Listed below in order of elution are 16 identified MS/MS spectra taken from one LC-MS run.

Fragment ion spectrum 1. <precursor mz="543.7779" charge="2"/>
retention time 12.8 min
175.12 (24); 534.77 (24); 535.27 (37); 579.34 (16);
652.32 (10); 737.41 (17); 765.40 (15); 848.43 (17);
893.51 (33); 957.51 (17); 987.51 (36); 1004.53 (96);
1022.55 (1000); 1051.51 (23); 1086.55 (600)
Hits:
- EASRHAIM[+15.9949]R - highly likely
Fragment ions:
175.12 (24) <y_1>; 534.77 (24) <precursor-18(2+)>; 535.27 (37) <precursor-17(2+)>; 579.34 (16) <y_5-64>;
652.32 (10) <b_6>; 737.41 (17) <a_7>; 765.40 (15) <b_7>; 848.43 (17) <b_8-64>;
893.51 (33) <y_8-64>; 957.51 (17) <y_8>; 987.51 (36) <?>; 1004.53 (96) <?>;
1022.55 (1000) <?>; 1051.51 (23) <?>; 1086.55 (600) <precursor>

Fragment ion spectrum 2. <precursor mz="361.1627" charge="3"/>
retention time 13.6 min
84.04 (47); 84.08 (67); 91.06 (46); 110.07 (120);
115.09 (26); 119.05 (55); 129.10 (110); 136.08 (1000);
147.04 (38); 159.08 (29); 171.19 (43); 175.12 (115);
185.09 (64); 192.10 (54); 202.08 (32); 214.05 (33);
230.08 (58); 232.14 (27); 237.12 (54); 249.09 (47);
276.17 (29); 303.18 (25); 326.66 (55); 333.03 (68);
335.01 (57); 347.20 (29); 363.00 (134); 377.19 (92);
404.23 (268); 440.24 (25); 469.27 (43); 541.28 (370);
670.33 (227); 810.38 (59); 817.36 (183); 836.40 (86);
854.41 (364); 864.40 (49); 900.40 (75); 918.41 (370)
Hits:
- YTM[+15.9949]EHGATR - almost certain
Fragment ions:
84.04 (47) <imm(E-18)>; 84.08 (67) <?>; 91.06 (46) <?>; 110.07 (120) <imm(H)>;
115.09 (26) <?>; 119.05 (55) <?>; 129.10 (110) <?>; 136.08 (1000) <imm(Y)>;
147.04 (38) <?>; 159.08 (29) <?>; 171.19 (43) <?>; 175.12 (115) <y_1>;
185.09 (64) <?>; 192.10 (54) <?>; 202.08 (32) <?>; 214.05 (33) <?>;
230.08 (58) <?>; 232.14 (27) <?>; 237.12 (54) <a_2>; 249.09 (47) <internal-TM[+15.9949]>;
276.17 (29) <y_2>; 303.18 (25) <?>; 326.66 (55) <y_6-18(2+)>; 333.03 (68) <?>;
335.01 (57) <?>; 347.20 (29) <y_3>; 363.00 (134) <?>; 377.19 (92) <?>;
404.23 (268) <y_4>; 440.24 (25) <?>; 469.27 (43) <?>; 541.28 (370) <y_5>;
670.33 (227) <y_6>; 810.38 (59) <?>; 817.36 (183) <y_7>; 836.40 (86) <?>;
854.41 (364) <y_8-64>; 864.40 (49) <?>; 900.40 (75) <y_8-18>; 918.41 (370) <y_8>

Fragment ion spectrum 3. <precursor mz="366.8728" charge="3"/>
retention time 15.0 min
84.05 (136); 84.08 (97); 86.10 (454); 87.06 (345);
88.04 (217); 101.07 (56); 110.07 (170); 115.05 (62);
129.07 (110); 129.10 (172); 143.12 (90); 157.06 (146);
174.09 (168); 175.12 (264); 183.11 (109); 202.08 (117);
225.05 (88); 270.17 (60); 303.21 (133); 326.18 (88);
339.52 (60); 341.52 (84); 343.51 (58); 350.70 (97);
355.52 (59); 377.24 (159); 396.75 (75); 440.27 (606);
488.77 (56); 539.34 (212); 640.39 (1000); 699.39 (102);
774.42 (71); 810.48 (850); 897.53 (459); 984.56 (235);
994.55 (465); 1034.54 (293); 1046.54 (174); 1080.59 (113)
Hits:
- NSSGLTVHKR - almost certain
Fragment ions:
84.05 (136) <?>; 84.08 (97) <imm(K-17)>; 86.10 (454) <imm(L/I)>; 87.06 (345) <a_1>;
88.04 (217) <?>; 101.07 (56) <?>; 110.07 (170) <imm(H)>; 115.05 (62) <?>;
129.07 (110) <?>; 129.10 (172) <?>; 143.12 (90) <?>; 157.06 (146) <?>;
174.09 (168) <a_2>; 175.12 (264) <y_1>; 183.11 (109) <?>; 202.08 (117) <b_2>;
225.05 (88) <?>; 270.17 (60) <y_4(2+)>; 303.21 (133) <y_2>; 326.18 (88) <?>;
339.52 (60) <?>; 341.52 (84) <?>; 343.51 (58) <?>; 350.70 (97) <?>;
355.52 (59) <?>; 377.24 (159) <y_6(2+)>; 396.75 (75) <y_7-18(2+)>; 440.27 (606) <y_3>;
488.77 (56) <?>; 539.34 (212) <y_4>; 640.39 (1000) <y_5>; 699.39 (102) <?>;
774.42 (71) <?>; 810.48 (850) <?>; 897.53 (459) <y_8>; 984.56 (235) <y_9>;
994.55 (465) <?>; 1034.54 (293) <?>; 1046.54 (174) <?>; 1080.59 (113) <?>

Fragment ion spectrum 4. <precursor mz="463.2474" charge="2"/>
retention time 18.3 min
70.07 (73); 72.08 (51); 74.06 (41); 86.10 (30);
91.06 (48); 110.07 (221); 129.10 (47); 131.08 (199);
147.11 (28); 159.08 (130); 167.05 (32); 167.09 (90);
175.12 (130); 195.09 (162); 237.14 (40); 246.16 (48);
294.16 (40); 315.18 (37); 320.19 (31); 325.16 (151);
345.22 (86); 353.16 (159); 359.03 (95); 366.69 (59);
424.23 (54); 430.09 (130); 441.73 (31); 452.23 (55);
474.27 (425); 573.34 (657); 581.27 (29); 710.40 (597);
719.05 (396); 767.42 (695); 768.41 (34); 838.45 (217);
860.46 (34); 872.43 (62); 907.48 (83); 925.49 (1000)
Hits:
- SAGHVEVAR - almost certain
Fragment ions:
70.07 (73) <?>; 72.08 (51) <imm(V)>; 74.06 (41) <?>; 86.10 (30) <?>;
91.06 (48) <?>; 110.07 (221) <imm(H)>; 129.10 (47) <?>; 131.08 (199) <a_2>;
147.11 (28) <?>; 159.08 (130) <b_2>; 167.05 (32) <?>; 167.09 (90) <internal-GH-28>;
175.12 (130) <y_1>; 195.09 (162) <internal-GH>; 237.14 (40) <internal-HV>; 246.16 (48) <y_2>;
294.16 (40) <internal-GHV>; 315.18 (37) <?>; 320.19 (31) <?>; 325.16 (151) <a_4>;
345.22 (86) <y_3>; 353.16 (159) <b_4>; 359.03 (95) <?>; 366.69 (59) <?>;
424.23 (54) <a_5>; 430.09 (130) <?>; 441.73 (31) <?>; 452.23 (55) <b_5>;
474.27 (425) <y_4>; 573.34 (657) <y_5>; 581.27 (29) <b_6>; 710.40 (597) <y_6>;
719.05 (396) <?>; 767.42 (695) <y_7>; 768.41 (34) <?>; 838.45 (217) <y_8>;
860.46 (34) <?>; 872.43 (62) <?>; 907.48 (83) <?>; 925.49 (1000) <precursor>

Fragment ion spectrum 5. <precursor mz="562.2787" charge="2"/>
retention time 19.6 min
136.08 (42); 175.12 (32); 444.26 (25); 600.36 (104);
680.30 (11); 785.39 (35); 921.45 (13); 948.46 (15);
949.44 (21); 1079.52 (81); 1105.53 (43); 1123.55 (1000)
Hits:
- TGYSDRPTAR - highly likely
Fragment ions:
136.08 (42) <imm(Y)>; 175.12 (32) <y_1>; 444.26 (25) <y_4>; 600.36 (104) <y_5>;
680.30 (11) <b_6>; 785.39 (35) <y_7-17>; 921.45 (13) <a_9>; 948.46 (15) <y_8-17>;
949.44 (21) <b_9>; 1079.52 (81) <?>; 1105.53 (43) <?>; 1123.55 (1000) <precursor>

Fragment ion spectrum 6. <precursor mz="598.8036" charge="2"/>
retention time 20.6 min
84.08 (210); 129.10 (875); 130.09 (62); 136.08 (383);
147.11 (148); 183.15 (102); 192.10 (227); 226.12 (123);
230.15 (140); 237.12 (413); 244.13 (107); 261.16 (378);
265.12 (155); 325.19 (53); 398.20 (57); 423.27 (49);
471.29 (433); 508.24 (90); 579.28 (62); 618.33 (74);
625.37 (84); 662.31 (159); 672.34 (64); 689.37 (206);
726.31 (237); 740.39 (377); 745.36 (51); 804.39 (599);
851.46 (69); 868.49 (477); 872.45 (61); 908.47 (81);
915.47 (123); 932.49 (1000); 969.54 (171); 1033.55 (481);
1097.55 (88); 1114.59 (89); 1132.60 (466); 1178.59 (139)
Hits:
- YTKDAM[+15.9949]PINK - almost certain
Fragment ions:
84.08 (210) <imm(K-17)>; 129.10 (875) <y_1-18>; 130.09 (62) <y_1-17>; 136.08 (383) <imm(Y)>;
147.11 (148) <y_1>; 183.15 (102) <?>; 192.10 (227) <?>; 226.12 (123) <?>;
230.15 (140) <internal-TK>; 237.12 (413) <a_2>; 244.13 (107) <y_2-17>; 261.16 (378) <y_2>;
265.12 (155) <b_2>; 325.19 (53) <internal-PIN>; 398.20 (57) <?>; 423.27 (49) <?>;
471.29 (433) <y_4>; 508.24 (90) <b_4>; 579.28 (62) <b_5>; 618.33 (74) <y_5>;
625.37 (84) <y_6-64>; 662.31 (159) <b_6-64>; 672.34 (64) <y_6-17>; 689.37 (206) <y_6>;
726.31 (237) <b_6>; 740.39 (377) <y_7-64>; 745.36 (51) <?>; 804.39 (599) <y_7>;
851.46 (69) <?>; 868.49 (477) <y_8-64>; 872.45 (61) <b_8-64>; 908.47 (81) <?>;
915.47 (123) <?>; 932.49 (1000) <y_8>; 969.54 (171) <y_9-64>; 1033.55 (481) <?>;
1097.55 (88) <?>; 1114.59 (89) <?>; 1132.60 (466) <?>; 1178.59 (139) <?>

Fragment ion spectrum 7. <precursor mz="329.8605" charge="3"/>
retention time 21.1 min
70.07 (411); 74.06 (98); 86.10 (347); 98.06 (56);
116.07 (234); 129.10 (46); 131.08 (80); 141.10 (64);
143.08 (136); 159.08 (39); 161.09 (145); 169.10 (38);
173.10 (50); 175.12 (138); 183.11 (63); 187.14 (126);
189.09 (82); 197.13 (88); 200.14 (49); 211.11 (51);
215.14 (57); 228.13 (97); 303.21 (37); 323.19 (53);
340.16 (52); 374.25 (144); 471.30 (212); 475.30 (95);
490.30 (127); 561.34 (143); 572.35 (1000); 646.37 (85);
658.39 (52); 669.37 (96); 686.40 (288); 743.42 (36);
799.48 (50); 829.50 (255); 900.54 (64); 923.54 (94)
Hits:
- STLNPTAKR - highly likely
Fragment ions:
70.07 (411) <imm(P)>; 74.06 (98) <imm(T)>; 86.10 (347) <imm(L/I)>; 98.06 (56) <?>;
116.07 (234) <?>; 129.10 (46) <?>; 131.08 (80) <?>; 141.10 (64) <?>;
143.08 (136) <?>; 159.08 (39) <?>; 161.09 (145) <a_2>; 169.10 (38) <?>;
173.10 (50) <?>; 175.12 (138) <y_1>; 183.11 (63) <?>; 187.14 (126) <internal-TL-28>;
189.09 (82) <b_2>; 197.13 (88) <internal-TL-18>; 200.14 (49) <internal-AK>; 211.11 (51) <?>;
215.14 (57) <internal-TL>; 228.13 (97) <internal-LN>; 303.21 (37) <y_2>; 323.19 (53) <?>;
340.16 (52) <?>; 374.25 (144) <y_3>; 471.30 (212) <?>; 475.30 (95) <y_4>;
490.30 (127) <?>; 561.34 (143) <?>; 572.35 (1000) <y_5>; 646.37 (85) <?>;
658.39 (52) <?>; 669.37 (96) <y_6-17>; 686.40 (288) <y_6>; 743.42 (36) <?>;
799.48 (50) <y_7>; 829.50 (255) <?>; 900.54 (64) <y_8>; 923.54 (94) <?>

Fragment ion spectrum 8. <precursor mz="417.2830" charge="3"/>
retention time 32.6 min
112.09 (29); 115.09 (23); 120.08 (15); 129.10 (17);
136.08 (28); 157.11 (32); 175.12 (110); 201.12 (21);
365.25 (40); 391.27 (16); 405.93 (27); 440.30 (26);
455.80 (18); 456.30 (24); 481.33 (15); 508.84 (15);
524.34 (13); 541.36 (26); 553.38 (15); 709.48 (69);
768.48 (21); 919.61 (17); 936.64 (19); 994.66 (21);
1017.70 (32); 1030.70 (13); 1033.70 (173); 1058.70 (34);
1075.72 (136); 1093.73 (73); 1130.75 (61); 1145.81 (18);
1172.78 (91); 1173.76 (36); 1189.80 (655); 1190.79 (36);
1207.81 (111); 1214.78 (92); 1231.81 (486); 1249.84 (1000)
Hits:
- RVIAIRPIRR - highly likely
Fragment ions:
112.09 (29) <imm(R-17)>; 115.09 (23) <?>; 120.08 (15) <b_2-17(2+)>; 129.10 (17) <?>;
136.08 (28) <?>; 157.11 (32) <y_1-18>; 175.12 (110) <y_1>; 201.12 (21) <?>;
365.25 (40) <y_9(3+)>; 391.27 (16) <?>; 405.93 (27) <?>; 440.30 (26) <b_4>;
455.80 (18) <?>; 456.30 (24) <?>; 481.33 (15) <?>; 508.84 (15) <?>;
524.34 (13) <y_4-17>; 541.36 (26) <y_4>; 553.38 (15) <b_5>; 709.48 (69) <b_6>;
768.48 (21) <?>; 919.61 (17) <b_8>; 936.64 (19) <?>; 994.66 (21) <y_8>;
1017.70 (32) <?>; 1030.70 (13) <?>; 1033.70 (173) <?>; 1058.70 (34) <b_9-17>;
1075.72 (136) <b_9>; 1093.73 (73) <y_9>; 1130.75 (61) <?>; 1145.81 (18) <?>;
1172.78 (91) <?>; 1173.76 (36) <?>; 1189.80 (655) <?>; 1190.79 (36) <?>;
1207.81 (111) <?>; 1214.78 (92) <?>; 1231.81 (486) <?>; 1249.84 (1000) <precursor>

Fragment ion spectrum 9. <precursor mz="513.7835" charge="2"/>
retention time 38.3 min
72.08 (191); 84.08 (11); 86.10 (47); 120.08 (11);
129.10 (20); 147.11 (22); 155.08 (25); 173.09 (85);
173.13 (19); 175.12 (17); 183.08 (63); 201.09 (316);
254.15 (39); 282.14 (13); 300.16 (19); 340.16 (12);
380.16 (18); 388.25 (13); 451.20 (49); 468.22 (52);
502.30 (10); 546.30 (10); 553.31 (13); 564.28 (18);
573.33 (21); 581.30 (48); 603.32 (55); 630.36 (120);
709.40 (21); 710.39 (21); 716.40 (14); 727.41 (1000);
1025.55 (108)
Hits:
- EAVPGANGAIK - almost certain
Fragment ions:
72.08 (191) <imm(V)>; 84.08 (11) <imm(K-17)>; 86.10 (47) <imm(L/I)>; 120.08 (11) <?>;
129.10 (20) <y_1-18>; 147.11 (22) <y_1>; 155.08 (25) <internal-PG>; 173.09 (85) <a_2>;
173.13 (19) <?>; 175.12 (17) <?>; 183.08 (63) <b_2-18>; 201.09 (316) <b_2>;
254.15 (39) <internal-VPG>; 282.14 (13) <b_3-18>; 300.16 (19) <b_3>; 340.16 (12) <internal-PGAN>;
380.16 (18) <?>; 388.25 (13) <y_4>; 451.20 (49) <?>; 468.22 (52) <internal-PGANGA>;
502.30 (10) <y_5>; 546.30 (10) <?>; 553.31 (13) <?>; 564.28 (18) <?>;
573.33 (21) <y_6>; 581.30 (48) <?>; 603.32 (55) <?>; 630.36 (120) <y_7>;
709.40 (21) <?>; 710.39 (21) <y_8-17>; 716.40 (14) <?>; 727.41 (1000) <y_8>;
1025.55 (108) <?>

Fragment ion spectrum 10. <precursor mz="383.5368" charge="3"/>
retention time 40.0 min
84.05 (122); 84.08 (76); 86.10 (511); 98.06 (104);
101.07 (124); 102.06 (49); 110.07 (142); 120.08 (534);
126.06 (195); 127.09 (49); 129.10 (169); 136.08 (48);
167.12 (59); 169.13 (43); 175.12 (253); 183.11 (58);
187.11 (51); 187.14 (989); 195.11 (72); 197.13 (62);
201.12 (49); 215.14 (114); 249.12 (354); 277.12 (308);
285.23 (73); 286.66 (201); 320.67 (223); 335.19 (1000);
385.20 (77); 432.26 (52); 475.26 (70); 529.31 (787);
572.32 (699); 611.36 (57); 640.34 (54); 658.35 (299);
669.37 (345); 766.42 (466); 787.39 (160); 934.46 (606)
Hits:
- TIFEEPKER - almost certain
Fragment ions:
84.05 (122) <imm(E-18)>; 84.08 (76) <imm(K-17)>; 86.10 (511) <imm(L/I)>; 98.06 (104) <?>;
101.07 (124) <?>; 102.06 (49) <imm(E)>; 110.07 (142) <?>; 120.08 (534) <imm(F)>;
126.06 (195) <?>; 127.09 (49) <?>; 129.10 (169) <?>; 136.08 (48) <?>;
167.12 (59) <?>; 169.13 (43) <?>; 175.12 (253) <y_1>; 183.11 (58) <?>;
187.11 (51) <?>; 187.14 (989) <a_2>; 195.11 (72) <?>; 197.13 (62) <b_2-18>;
201.12 (49) <?>; 215.14 (114) <b_2>; 249.12 (354) <internal-FE-28>; 277.12 (308) <internal-FE>;
285.23 (73) <?>; 286.66 (201) <?>; 320.67 (223) <y_5-18(2+)>; 335.19 (1000) <?>;
385.20 (77) <y_6-18(2+)>; 432.26 (52) <y_3>; 475.26 (70) <?>; 529.31 (787) <y_4>;
572.32 (699) <?>; 611.36 (57) <?>; 640.34 (54) <y_5-18>; 658.35 (299) <y_5>;
669.37 (345) <?>; 766.42 (466) <?>; 787.39 (160) <y_6>; 934.46 (606) <y_7>

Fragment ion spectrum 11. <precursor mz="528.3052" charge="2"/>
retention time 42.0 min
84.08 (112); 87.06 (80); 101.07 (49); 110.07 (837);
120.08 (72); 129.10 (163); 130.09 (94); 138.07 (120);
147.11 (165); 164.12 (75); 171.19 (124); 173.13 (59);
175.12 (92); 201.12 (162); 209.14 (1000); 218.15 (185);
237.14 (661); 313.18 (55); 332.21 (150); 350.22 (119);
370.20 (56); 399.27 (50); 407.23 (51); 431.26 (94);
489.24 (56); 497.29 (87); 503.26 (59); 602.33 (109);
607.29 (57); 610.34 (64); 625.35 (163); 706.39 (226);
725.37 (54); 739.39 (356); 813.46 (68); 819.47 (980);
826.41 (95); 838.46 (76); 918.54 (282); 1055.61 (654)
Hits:
- HVIFQNVAK - almost certain
Fragment ions:
84.08 (112) <imm(K-17)>; 87.06 (80) <imm(N)>; 101.07 (49) <imm(Q)>; 110.07 (837) <imm(H)>;
120.08 (72) <imm(F)>; 129.10 (163) <y_1-18>; 130.09 (94) <y_1-17>; 138.07 (120) <?>;
147.11 (165) <y_1>; 164.12 (75) <?>; 171.19 (124) <?>; 173.13 (59) <?>;
175.12 (92) <?>; 201.12 (162) <y_2-17>; 209.14 (1000) <a_2>; 218.15 (185) <y_2>;
237.14 (661) <b_2>; 313.18 (55) <b_5(2+)>; 332.21 (150) <b_3-18>; 350.22 (119) <b_3>;
370.20 (56) <b_6(2+)>; 399.27 (50) <?>; 407.23 (51) <?>; 431.26 (94) <y_4>;
489.24 (56) <internal-FQNV>; 497.29 (87) <b_4>; 503.26 (59) <internal-IFQN>; 602.33 (109) <?>;
607.29 (57) <?>; 610.34 (64) <?>; 625.35 (163) <b_5>; 706.39 (226) <y_6>;
725.37 (54) <?>; 739.39 (356) <b_6>; 813.46 (68) <?>; 819.47 (980) <y_7>;
826.41 (95) <?>; 838.46 (76) <b_7>; 918.54 (282) <y_8>; 1055.61 (654) <?>

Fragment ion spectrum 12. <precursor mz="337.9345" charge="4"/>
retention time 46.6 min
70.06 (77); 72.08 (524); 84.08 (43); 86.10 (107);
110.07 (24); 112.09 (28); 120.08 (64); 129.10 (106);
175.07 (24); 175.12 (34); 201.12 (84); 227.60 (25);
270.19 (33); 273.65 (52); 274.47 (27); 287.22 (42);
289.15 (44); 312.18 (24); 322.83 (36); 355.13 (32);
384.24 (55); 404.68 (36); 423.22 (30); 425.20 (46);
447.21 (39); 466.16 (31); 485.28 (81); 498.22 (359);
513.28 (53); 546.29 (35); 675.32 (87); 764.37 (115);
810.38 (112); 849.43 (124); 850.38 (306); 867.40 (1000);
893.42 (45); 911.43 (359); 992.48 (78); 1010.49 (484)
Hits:
- DLFKLGEPHHR - highly likely
Fragment ions:
70.06 (77) <imm(P)>; 72.08 (524) <?>; 84.08 (43) <imm(K-17)>; 86.10 (107) <imm(L/I)>;
110.07 (24) <imm(H)>; 112.09 (28) <imm(R-17)>; 120.08 (64) <imm(F)>; 129.10 (106) <?>;
175.07 (24) <?>; 175.12 (34) <y_1>; 201.12 (84) <a_2>; 227.60 (25) <?>;
270.19 (33) <?>; 273.65 (52) <y_4(2+)>; 274.47 (27) <?>; 287.22 (42) <?>;
289.15 (44) <?>; 312.18 (24) <y_2>; 322.83 (36) <?>; 355.13 (32) <?>;
384.24 (55) <?>; 404.68 (36) <?>; 423.22 (30) <y_7(2+)>; 425.20 (46) <?>;
447.21 (39) <?>; 466.16 (31) <?>; 485.28 (81) <?>; 498.22 (359) <?>;
513.28 (53) <?>; 546.29 (35) <y_4>; 675.32 (87) <?>; 764.37 (115) <?>;
810.38 (112) <?>; 849.43 (124) <?>; 850.38 (306) <?>; 867.40 (1000) <?>;
893.42 (45) <?>; 911.43 (359) <?>; 992.48 (78) <?>; 1010.49 (484) <?>

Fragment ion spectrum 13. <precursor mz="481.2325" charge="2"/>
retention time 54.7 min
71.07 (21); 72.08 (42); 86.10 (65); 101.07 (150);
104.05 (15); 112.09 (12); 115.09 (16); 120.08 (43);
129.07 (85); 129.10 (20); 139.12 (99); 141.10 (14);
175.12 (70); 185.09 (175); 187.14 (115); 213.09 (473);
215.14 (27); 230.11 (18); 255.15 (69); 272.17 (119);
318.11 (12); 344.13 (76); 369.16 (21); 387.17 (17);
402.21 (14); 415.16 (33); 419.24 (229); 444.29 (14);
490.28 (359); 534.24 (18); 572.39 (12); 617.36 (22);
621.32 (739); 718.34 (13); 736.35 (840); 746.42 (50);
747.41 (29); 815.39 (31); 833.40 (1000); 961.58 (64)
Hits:
- GAPDMAFPR - almost certain
Fragment ions:
71.07 (21) <?>; 72.08 (42) <?>; 86.10 (65) <?>; 101.07 (150) <a_2>;
104.05 (15) <imm(M)>; 112.09 (12) <imm(R-17)>; 115.09 (16) <?>; 120.08 (43) <imm(F)>;
129.07 (85) <b_2>; 129.10 (20) <?>; 139.12 (99) <?>; 141.10 (14) <?>;
175.12 (70) <y_1>; 185.09 (175) <internal-PD-28>; 187.14 (115) <?>; 213.09 (473) <internal-PD>;
215.14 (27) <?>; 230.11 (18) <?>; 255.15 (69) <y_2-17>; 272.17 (119) <y_2>;
318.11 (12) <internal-DMA>; 344.13 (76) <internal-PDM>; 369.16 (21) <?>; 387.17 (17) <?>;
402.21 (14) <y_3-17>; 415.16 (33) <internal-APDM>; 419.24 (229) <y_3>; 444.29 (14) <?>;
490.28 (359) <y_4>; 534.24 (18) <?>; 572.39 (12) <?>; 617.36 (22) <?>;
621.32 (739) <y_5>; 718.34 (13) <y_6-18>; 736.35 (840) <y_6>; 746.42 (50) <?>;
747.41 (29) <?>; 815.39 (31) <y_7-18>; 833.40 (1000) <y_7>; 961.58 (64) <?>

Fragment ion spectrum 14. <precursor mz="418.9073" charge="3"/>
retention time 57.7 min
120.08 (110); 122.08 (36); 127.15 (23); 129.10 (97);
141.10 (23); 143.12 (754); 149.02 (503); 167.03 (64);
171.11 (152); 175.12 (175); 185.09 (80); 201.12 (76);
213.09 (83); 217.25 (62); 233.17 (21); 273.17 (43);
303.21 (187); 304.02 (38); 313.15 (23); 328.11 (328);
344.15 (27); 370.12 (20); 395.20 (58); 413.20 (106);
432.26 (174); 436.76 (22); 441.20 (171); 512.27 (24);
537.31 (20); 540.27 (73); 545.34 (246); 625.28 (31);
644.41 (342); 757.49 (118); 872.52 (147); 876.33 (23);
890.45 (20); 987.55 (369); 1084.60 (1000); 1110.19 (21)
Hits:
- GLPDDIVIEKR - almost certain
Fragment ions:
120.08 (110) <?>; 122.08 (36) <?>; 127.15 (23) <?>; 129.10 (97) <?>;
141.10 (23) <?>; 143.12 (754) <a_2>; 149.02 (503) <?>; 167.03 (64) <?>;
171.11 (152) <b_2>; 175.12 (175) <y_1>; 185.09 (80) <internal-PD-28>; 201.12 (76) <?>;
213.09 (83) <internal-PD>; 217.25 (62) <?>; 233.17 (21) <?>; 273.17 (43) <y_4(2+)>;
303.21 (187) <y_2>; 304.02 (38) <?>; 313.15 (23) <?>; 328.11 (328) <internal-PDD>;
344.15 (27) <internal-DDI>; 370.12 (20) <?>; 395.20 (58) <?>; 413.20 (106) <?>;
432.26 (174) <y_3>; 436.76 (22) <y_7(2+)>; 441.20 (171) <internal-LPDD>; 512.27 (24) <?>;
537.31 (20) <?>; 540.27 (73) <internal-PDDIV>; 545.34 (246) <y_4>; 625.28 (31) <?>;
644.41 (342) <y_5>; 757.49 (118) <y_6>; 872.52 (147) <y_7>; 876.33 (23) <?>;
890.45 (20) <?>; 987.55 (369) <y_8>; 1084.60 (1000) <y_9>; 1110.19 (21) <?>

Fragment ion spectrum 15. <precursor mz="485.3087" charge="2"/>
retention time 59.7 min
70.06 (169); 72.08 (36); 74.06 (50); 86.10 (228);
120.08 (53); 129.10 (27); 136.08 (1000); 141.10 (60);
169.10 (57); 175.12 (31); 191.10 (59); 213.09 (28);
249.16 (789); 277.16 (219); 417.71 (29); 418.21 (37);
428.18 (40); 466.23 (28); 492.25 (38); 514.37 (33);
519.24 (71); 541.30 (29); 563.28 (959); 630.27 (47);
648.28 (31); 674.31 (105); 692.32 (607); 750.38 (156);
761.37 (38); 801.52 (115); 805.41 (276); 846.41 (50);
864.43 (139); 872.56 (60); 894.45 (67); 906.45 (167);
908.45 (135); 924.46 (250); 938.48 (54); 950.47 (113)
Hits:
- PASTVIIIR - highly likely
Fragment ions:
70.06 (169) <imm(P)>; 72.08 (36) <imm(V)>; 74.06 (50) <imm(T)>; 86.10 (228) <imm(L/I)>;
120.08 (53) <?>; 129.10 (27) <?>; 136.08 (1000) <?>; 141.10 (60) <a_2>;
169.10 (57) <b_2>; 175.12 (31) <y_1>; 191.10 (59) <?>; 213.09 (28) <?>;
249.16 (789) <?>; 277.16 (219) <?>; 417.71 (29) <?>; 418.21 (37) <?>;
428.18 (40) <?>; 466.23 (28) <?>; 492.25 (38) <?>; 514.37 (33) <y_4>;
519.24 (71) <?>; 541.30 (29) <?>; 563.28 (959) <?>; 630.27 (47) <?>;
648.28 (31) <?>; 674.31 (105) <?>; 692.32 (607) <?>; 750.38 (156) <?>;
761.37 (38) <?>; 801.52 (115) <y_7>; 805.41 (276) <?>; 846.41 (50) <?>;
864.43 (139) <?>; 872.56 (60) <y_8>; 894.45 (67) <?>; 906.45 (167) <?>;
908.45 (135) <?>; 924.46 (250) <?>; 938.48 (54) <?>; 950.47 (113) <?>

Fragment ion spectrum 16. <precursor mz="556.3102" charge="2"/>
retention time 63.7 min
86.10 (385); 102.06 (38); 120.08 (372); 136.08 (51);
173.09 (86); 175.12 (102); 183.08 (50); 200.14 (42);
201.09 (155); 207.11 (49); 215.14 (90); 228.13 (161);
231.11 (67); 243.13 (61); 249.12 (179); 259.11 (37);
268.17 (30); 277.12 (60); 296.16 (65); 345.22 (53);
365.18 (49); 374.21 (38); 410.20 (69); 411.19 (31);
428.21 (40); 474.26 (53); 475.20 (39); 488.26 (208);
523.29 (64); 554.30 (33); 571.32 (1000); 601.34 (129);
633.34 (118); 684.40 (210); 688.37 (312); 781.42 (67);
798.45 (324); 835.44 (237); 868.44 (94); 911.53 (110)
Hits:
- EALNLPEVAR - almost certain
Fragment ions:
86.10 (385) <imm(L/I)>; 102.06 (38) <a_1>; 120.08 (372) <?>; 136.08 (51) <?>;
173.09 (86) <a_2>; 175.12 (102) <y_1>; 183.08 (50) <b_2-18>; 200.14 (42) <internal-LN-28>;
201.09 (155) <b_2>; 207.11 (49) <?>; 215.14 (90) <?>; 228.13 (161) <internal-LN>;
231.11 (67) <?>; 243.13 (61) <?>; 249.12 (179) <?>; 259.11 (37) <?>;
268.17 (30) <?>; 277.12 (60) <?>; 296.16 (65) <b_3-18>; 345.22 (53) <y_3>;
365.18 (49) <?>; 374.21 (38) <?>; 410.20 (69) <b_4-18>; 411.19 (31) <b_4-17>;
428.21 (40) <b_4>; 474.26 (53) <y_4>; 475.20 (39) <?>; 488.26 (208) <?>;
523.29 (64) <b_5-18>; 554.30 (33) <y_5-17>; 571.32 (1000) <y_5>; 601.34 (129) <?>;
633.34 (118) <?>; 684.40 (210) <y_6>; 688.37 (312) <?>; 781.42 (67) <y_7-17>;
798.45 (324) <y_7>; 835.44 (237) <?>; 868.44 (94) <?>; 911.53 (110) <y_8>

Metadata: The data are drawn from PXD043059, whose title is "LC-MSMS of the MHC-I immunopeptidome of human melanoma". Sample species: Homo sapiens. The sample: extract: MHC class I immunoprecipitated peptides. The spectra come from peptides that were not subjected to protease digestion. The peptides were measured on orbitrap.